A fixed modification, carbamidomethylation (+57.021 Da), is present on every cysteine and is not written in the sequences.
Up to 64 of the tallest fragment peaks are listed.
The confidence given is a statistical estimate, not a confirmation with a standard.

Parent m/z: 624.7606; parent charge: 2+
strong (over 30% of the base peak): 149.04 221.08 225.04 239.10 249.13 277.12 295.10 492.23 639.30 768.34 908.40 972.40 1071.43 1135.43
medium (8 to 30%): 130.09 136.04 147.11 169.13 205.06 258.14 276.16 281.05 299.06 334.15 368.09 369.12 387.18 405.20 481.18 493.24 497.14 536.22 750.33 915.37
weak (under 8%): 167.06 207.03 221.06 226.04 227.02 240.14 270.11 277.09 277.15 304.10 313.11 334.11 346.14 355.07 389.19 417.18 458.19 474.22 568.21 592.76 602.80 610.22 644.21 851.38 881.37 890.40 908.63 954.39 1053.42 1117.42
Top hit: IM[Dioxidation]GM[Oxidation]EFSEEK (prob. 90%)
Mods: dioxidation on M2 and oxidation on M4; Chemical formula: C51H81N11O21S2; Share of listed intensity explained: 64%; Backbone bonds with an ion: 9 of 9; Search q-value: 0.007; Neutral mass: 1247.507 Da; Order not fixed by the main ion series: none
Assigned peaks: y1 +K at 147.11 | y2 +E at 276.16 | y3 +E at 405.20 | y4 +S at 492.23 | y5 +F at 639.30 | y6 +E at 768.34 | y7 +M[Oxidation] at 915.37 | y7++ at 458.19 | y8 +G at 972.40 | y9 +M[Dioxidation] at 1135.43 | y9++ at 568.21 | b2 +IM[Dioxidation] at 277.12 | b3 +G at 334.15 | b4 +M[Oxidation] at 481.18 | b5 +E at 610.22 | y1-NH3 at 130.09 | y2-H2O at 258.14 | y3-H2O at 387.18 | y4-H2O at 474.22 | y6-H2O at 750.33 | y7-CH4SO at 851.38 | y8-CH4SO at 908.40 | y8-H2O at 954.39 | y9-CH4SO at 1071.43 | y9-H2O at 1117.42 | y9-CH4SO++ at 536.22 | b4-CH4SO at 417.18 | a2 at 249.13 | parent-CH4SO++ at 592.76 | internal GM[Oxidation] at 205.06 | internal M[Dioxidation]G at 221.06 | internal M[Oxidation]E at 277.09 | internal GM[Oxidation]E at 334.11 | internal M[Dioxidation]GM[Oxidation] at 368.09 | internal M[Dioxidation]GM[Oxidation]E at 497.14

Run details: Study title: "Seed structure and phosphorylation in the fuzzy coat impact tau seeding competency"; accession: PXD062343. organism=Homo sapiens. The study asks how tau filament core structure and phosphorylation of the disordered fuzzy coat affect tau seeding in primary neurons and mice. For the proteomics part, tau was phosphorylated in vitro with single kinases (CK1 delta, GSK3 beta, SAPK4) or a combination of all three. Excised gel bands were analysed by LC-MS/MS to map phosphorylation sites against untreated tau, with one run per treatment. Conditions of this sample: treatment: GSK3 beta + SAPK4 (MAPK13) + CK1 delta kinases. Enzyme: trypsin. Measured on Orbitrap Exploris 480 (HCD).